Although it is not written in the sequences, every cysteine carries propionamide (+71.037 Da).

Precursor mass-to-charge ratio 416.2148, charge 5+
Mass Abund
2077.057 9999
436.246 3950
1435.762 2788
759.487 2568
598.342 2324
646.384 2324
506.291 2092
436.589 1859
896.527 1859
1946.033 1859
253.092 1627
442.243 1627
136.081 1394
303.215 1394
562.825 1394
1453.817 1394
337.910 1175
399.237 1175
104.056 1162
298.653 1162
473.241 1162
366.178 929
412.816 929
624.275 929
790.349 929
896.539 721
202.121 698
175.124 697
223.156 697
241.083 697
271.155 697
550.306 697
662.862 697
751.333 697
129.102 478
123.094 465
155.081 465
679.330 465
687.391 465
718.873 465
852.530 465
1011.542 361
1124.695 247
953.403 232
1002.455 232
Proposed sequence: MKNSYEEALDHLETLKR 99%
Mods: none | Matched intensity: 45% | Cleavages seen: 10 of 16 | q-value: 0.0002 | Neutral mass: 2076.038 Da
Annotated peaks:
1435.762	y12-H2O
759.487	y6
598.342	y10^2+
646.384	y5
506.291	y8^2+
896.527	y7
1946.033	y16
253.092	internal DH
442.243	y11^3+
303.215	y2
562.825	y9^2+
399.237	y10^3+
366.178	internal LDH
412.816	precursor-NH3^5+
624.275	b5
662.862	y11^2+
718.873	y12-NH3^2+
1011.542	y8
953.403	b8

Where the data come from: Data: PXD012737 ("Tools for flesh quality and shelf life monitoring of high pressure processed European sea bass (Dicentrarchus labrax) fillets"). Sampled organism(s): Dicentrarchus labrax. The study tests how high pressure processing (600 MPa, 25 °C, 5 min) affects the quality and shelf life of European sea bass fillets stored at 2 °C, compared with unprocessed control fillets. Label-free SWATH-MS proteomics was run on pooled myofibrillar and sarcoplasmic protein extracts from control and processed fillets after short-term and long-term storage. The digest was prepared with trypsin. The experiment used TripleTOF 5600 as its mass spectrometer.